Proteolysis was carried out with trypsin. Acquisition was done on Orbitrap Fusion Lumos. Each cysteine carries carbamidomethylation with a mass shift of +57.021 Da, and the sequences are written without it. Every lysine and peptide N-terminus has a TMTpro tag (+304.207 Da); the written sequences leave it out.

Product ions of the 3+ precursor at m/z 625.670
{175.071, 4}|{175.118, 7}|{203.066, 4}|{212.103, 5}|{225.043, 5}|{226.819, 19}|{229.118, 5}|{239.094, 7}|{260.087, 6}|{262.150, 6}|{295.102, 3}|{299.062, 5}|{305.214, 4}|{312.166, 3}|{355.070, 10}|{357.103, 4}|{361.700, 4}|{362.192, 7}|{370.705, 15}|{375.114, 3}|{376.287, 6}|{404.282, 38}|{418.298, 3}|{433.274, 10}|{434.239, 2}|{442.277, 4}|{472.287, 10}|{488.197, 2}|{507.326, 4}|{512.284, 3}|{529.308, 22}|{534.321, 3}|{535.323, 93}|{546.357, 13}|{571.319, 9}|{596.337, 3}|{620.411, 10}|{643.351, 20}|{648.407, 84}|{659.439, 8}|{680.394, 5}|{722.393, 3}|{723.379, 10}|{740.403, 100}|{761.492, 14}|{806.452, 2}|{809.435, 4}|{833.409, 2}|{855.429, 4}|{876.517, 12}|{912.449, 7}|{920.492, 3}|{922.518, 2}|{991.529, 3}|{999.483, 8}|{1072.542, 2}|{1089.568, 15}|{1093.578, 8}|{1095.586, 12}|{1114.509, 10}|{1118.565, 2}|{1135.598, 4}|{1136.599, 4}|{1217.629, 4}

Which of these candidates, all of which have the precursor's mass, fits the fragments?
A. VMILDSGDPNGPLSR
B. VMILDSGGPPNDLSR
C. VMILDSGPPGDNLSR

Final answer: A, VMILDSGDPNGPLSR. Matched b and y ions per candidate: 17 for A, 11 for B and 11 for C.

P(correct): 0.99
Annotation: 175.071 -> int DS-28, 175.118 -> y1, 203.066 -> int DS, 212.103 -> int PN, 229.118 -> int LD, 260.087 -> int DSG, 262.150 -> y2, 305.214 -> cleaved tag, 361.700 -> y7-18(2+), 362.192 -> y7-17(2+), 370.705 -> y7(2+), 375.114 -> int DSGD, 376.287 -> a1, 404.282 -> b1, 472.287 -> y4, 507.326 -> a2, 512.284 -> y5-17, 529.308 -> y5, 535.323 -> b2, 620.411 -> a3, 643.351 -> y6, 648.407 -> b3, 722.393 -> y7-18, 723.379 -> y7-17, 740.403 -> y7, 761.492 -> b4, 855.429 -> y8, 876.517 -> b5, 912.449 -> y9, 999.483 -> y10, 1114.509 -> y11, 1135.598 -> b8, 1136.599 -> b8 isotope
Looks chimeric with: QILPEANSQIVGFR/3 at m/z 626.02, with 546.357 -> b2, 659.439 -> b3, 806.452 -> y7, 920.492 -> y8, 991.529 -> y9, 1217.629 -> y11